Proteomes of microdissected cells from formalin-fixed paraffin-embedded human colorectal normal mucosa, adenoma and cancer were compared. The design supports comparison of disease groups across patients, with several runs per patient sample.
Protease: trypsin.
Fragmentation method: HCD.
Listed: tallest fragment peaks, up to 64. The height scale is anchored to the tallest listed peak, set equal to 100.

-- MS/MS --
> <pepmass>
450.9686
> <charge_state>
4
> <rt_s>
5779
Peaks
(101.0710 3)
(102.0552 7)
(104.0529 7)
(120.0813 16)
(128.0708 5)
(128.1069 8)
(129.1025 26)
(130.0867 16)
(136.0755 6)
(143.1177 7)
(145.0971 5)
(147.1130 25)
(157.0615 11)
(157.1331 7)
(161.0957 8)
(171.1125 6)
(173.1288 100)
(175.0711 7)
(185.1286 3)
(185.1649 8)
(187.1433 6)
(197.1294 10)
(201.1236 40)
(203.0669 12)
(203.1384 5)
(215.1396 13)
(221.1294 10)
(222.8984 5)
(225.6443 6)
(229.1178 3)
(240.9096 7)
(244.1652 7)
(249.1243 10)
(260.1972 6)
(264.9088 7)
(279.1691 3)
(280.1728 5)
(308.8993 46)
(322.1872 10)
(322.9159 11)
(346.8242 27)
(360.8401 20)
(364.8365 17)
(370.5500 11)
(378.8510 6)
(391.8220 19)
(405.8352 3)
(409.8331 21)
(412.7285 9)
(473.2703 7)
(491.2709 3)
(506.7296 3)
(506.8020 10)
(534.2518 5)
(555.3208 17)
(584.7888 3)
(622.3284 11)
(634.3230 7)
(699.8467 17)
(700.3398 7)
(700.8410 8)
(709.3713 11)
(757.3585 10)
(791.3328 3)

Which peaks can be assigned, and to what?
| m/z | ion |
|---|---|
| 147.1130 | y1 +K |
| 225.6443 | y3(2+) +FR |
| 622.3284 | y5 +GD |
| 584.7888 | y10(2+) |
| 634.3230 | y11(2+) +V |
| 699.8467 | y12(2+) +M |
| 757.3585 | y13(2+) +D |
| 534.2518 | y14(3+) +S |
| 201.1236 | b2 +SL |
| 129.1025 | y1-H2O |
| 130.0867 | y1-NH3 |
| 173.1288 | a2 |
| 104.0529 | imm. M |
| 120.0813 | imm. F |

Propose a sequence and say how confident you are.
SLSDMVRSDTSGDFRK
Confidence in the match: 0.99
Next best: none in contention

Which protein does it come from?
Annexin A13 (ANXA13, P27216), residues 294 to 309.

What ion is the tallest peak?
That peak, m/z 173.1288, is a2: the first 2 residues (SL), charge 1+, minus CO.

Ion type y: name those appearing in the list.
y1, y3, y5, y10, y11, y12, y13 and y14.